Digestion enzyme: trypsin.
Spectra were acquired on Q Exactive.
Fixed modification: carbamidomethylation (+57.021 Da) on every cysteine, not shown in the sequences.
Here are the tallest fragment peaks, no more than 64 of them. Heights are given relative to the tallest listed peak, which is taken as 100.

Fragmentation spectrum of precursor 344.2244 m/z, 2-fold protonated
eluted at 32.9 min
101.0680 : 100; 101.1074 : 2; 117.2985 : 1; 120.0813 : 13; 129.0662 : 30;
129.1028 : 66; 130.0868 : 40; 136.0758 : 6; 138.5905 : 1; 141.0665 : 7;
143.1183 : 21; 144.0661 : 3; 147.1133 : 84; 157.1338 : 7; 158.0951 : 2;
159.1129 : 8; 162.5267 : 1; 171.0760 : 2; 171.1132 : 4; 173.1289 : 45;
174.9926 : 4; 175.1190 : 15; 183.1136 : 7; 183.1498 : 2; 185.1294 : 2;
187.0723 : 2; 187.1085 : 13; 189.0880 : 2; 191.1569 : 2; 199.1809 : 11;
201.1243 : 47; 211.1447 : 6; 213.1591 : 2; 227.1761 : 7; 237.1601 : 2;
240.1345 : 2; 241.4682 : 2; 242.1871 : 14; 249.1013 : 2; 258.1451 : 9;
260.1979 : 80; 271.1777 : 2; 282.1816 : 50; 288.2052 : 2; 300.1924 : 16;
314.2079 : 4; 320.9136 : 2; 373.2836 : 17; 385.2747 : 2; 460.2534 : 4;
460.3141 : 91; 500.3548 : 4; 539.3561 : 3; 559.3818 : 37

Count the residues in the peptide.
Residues: 7.

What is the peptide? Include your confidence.
GAVSLLK
Confidence in the match: 0.98

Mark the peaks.
imm K (101.1074); b2 (129.0662); y1-H2O (129.1028); y1-NH3 (130.0868); internal AV-CO (143.1183); y1 (147.1133); internal VS-CO (159.1129); internal AV (171.1132); internal SL-CO (173.1289); internal SL-H2O (183.1136); internal VS (187.1085); internal LL-CO (199.1809); internal SL (201.1243); internal LL (227.1761); internal AVS-H2O (240.1345); y2-H2O (242.1871); internal AVS (258.1451); y2 (260.1979); internal VSL-H2O (282.1816); internal VSL (300.1924); internal SLL (314.2079); y3 (373.2836); y4 (460.3141); y5 (559.3818)

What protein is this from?
DNA repair protein RecN (recN, A0A0B7GVC1, Treponema phagedenis), residues 241 to 247.

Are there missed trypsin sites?
No.

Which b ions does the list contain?
b2.